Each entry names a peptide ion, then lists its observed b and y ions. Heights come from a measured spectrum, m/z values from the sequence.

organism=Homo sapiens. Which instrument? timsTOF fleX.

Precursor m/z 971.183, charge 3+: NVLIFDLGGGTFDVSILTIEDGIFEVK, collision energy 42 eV
702.38	17	b6
872.49	21	b8
929.51	67	b9
936.47	100	y8
986.53	16	b10
1020.53	52	y19(2+)
1049.04	25	y20(2+)
1049.55	39	y9
1150.60	34	y10
1349.67	10	b13
1349.71	8	y25(2+)

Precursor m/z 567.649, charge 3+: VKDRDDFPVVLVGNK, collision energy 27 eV
801.44	69	y14(2+)
825.52	16	y8
876.42	58	b7
972.59	41	y9
973.47	100	b8
1072.54	40	b9
1171.61	66	b10

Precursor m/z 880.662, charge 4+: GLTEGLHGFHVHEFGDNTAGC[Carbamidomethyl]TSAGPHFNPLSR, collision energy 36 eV
979.94	61	y19(2+)
1024.53	100	y9
1049.52	22	b10
1053.48	96	y20(2+)
1148.58	41	b11
1182.60	82	y11

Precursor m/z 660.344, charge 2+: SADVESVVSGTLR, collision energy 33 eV
818.47	8	y8
874.42	24	b9
947.52	100	y9
1032.48	8	b11
1046.58	42	y10

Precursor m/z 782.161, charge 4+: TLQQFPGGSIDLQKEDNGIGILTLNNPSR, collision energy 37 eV
700.37	42	y6
772.40	44	b7
801.42	11	y7
879.44	44	b16(2+)
914.51	64	y8
916.45	99	b9
936.46	22	b17(2+)
964.97	36	b18(2+)
991.54	39	y18(2+)
1021.51	26	b19(2+)
1027.59	62	y9
1029.54	40	b10
1049.05	34	y19(2+)
1050.02	59	b20(2+)
1084.61	49	y10
1105.59	51	y20(2+)
1106.57	34	b21(2+)
1144.56	100	b11
1149.11	42	y21(2+)
1254.66	44	y24(2+)
1254.72	86	y12